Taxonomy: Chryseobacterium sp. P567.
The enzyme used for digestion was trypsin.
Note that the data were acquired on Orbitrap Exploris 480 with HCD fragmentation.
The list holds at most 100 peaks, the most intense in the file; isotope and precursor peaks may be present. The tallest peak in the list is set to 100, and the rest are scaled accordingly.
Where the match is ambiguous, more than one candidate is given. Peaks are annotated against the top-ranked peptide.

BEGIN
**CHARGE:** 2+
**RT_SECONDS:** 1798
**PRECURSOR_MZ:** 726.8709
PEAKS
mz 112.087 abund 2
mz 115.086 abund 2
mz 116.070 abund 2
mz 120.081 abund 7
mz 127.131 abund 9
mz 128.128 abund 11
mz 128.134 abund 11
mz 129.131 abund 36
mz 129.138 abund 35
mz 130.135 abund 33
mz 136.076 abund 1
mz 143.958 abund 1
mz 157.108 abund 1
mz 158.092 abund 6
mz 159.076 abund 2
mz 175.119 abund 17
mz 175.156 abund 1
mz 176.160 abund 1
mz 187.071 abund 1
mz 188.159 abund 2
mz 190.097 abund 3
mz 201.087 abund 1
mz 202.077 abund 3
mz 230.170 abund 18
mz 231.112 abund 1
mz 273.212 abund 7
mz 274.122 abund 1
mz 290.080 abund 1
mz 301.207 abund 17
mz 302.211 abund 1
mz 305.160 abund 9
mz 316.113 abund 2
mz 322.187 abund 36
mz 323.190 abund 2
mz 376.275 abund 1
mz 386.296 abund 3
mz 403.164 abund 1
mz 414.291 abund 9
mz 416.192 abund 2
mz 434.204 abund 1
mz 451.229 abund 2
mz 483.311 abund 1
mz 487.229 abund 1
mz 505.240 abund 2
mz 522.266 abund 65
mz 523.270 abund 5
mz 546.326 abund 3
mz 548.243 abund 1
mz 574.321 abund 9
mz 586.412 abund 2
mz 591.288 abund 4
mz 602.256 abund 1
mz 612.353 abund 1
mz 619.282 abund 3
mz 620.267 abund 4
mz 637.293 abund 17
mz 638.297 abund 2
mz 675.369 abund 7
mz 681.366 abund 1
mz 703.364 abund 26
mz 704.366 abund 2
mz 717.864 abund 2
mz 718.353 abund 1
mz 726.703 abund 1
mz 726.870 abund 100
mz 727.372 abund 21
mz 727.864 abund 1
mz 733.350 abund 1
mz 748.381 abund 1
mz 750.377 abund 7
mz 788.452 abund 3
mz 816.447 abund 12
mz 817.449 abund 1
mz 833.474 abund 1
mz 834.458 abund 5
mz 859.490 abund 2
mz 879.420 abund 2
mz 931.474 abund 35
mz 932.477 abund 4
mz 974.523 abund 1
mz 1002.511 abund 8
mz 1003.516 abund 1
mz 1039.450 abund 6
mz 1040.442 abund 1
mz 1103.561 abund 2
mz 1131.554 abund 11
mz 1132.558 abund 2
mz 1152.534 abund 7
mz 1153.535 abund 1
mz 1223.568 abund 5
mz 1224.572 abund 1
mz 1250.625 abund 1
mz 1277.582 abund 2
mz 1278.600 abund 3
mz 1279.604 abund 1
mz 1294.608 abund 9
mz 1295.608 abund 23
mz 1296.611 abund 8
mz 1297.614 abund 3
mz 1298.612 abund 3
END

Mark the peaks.
y1 +R at 175.119, y2 +F at 322.187, y3 +E at 451.229, y4 +A at 522.266, y5 +N[Deamidated] at 637.293, y6 +I at 750.377, y7 +E at 879.420, y8 +C[Carbamidomethyl] at 1039.450, y9 +L at 1152.534, b1 +[TMT6plex]-A at 301.207, b2 +L at 414.291, b3 +C[Carbamidomethyl] at 574.321, b4 +E at 703.364, b5 +I at 816.447, b6 +N[Deamidated] at 931.474, b7 +A at 1002.511, b8 +E at 1131.554, y1-H2O at 157.108, y1-NH3 at 158.092, y2-NH3 at 305.160, y3-NH3 at 434.204, y4-NH3 at 505.240, y5-H2O at 619.282, y5-NH3 at 620.267, y6-NH3 at 733.350, a1 at 273.212, a2 at 386.296, a3 at 546.326, a4 at 675.369, a5 at 788.452, a7 at 974.523, a8 at 1103.561, p-H2O++ at 717.864, p-NH3++ at 718.353, p++ at 726.870, N[Deamidated]A-CO internal at 159.076, N[Deamidated]A internal at 187.071, AE internal at 201.087, LC[Carbamidomethyl] internal at 274.122, C[Carbamidomethyl]E internal at 290.080, N[Deamidated]AE internal at 316.113, LC[Carbamidomethyl]E internal at 403.164, R-NH3 immonium at 112.087, F immonium at 120.081, cleaved tag at 230.170, tag reporter at 127.131, tag reporter at 128.128, tag reporter at 128.134, tag reporter at 129.131, tag reporter at 129.138, tag reporter at 130.135, b1 isotope at 302.211, y2 isotope at 323.190, y4 isotope at 523.270, y5 isotope at 638.297, b4 isotope at 704.366, p++ isotope at 727.372, b5 isotope at 817.449, b6 isotope at 932.477, b7 isotope at 1003.516, b8 isotope at 1132.558, y9 isotope at 1153.535

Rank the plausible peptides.
[TMT6plex]-ALC[Carbamidomethyl]EIN[Deamidated]AEFR
Match confidence: 0.99